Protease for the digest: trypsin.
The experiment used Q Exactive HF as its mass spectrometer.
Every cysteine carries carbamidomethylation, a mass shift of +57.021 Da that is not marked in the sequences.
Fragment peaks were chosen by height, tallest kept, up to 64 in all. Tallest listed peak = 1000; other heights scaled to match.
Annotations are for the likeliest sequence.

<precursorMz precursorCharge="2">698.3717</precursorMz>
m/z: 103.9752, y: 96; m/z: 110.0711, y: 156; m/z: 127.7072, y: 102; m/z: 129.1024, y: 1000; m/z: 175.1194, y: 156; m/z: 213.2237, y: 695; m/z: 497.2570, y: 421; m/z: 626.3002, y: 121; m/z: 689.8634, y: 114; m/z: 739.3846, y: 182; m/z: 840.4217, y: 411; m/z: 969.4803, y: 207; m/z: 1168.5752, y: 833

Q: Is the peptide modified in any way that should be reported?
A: No, none.

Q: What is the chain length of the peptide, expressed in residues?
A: 12 residues.

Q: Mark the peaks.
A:
* 175.12 = y1 +R
* 497.26 = y4 +GHQ
* 626.30 = y5 +E
* 739.38 = y6 +L
* 840.42 = y7 +T
* 969.48 = y8 +E
* 1168.58 = y10 +AQ
* 689.86 = parent-17^2
* 110.07 = imm H

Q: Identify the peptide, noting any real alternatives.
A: KVAQETLEGHQR
Confidence: almost certain, 99%
Runners-up: none

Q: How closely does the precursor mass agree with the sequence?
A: Against the calculated m/z of 698.3706, the error is +1.6 ppm.

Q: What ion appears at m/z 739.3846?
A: The peak at m/z 739.3846 is the ion y6, which here means the last 6 residues (LEGHQR), charge 1+.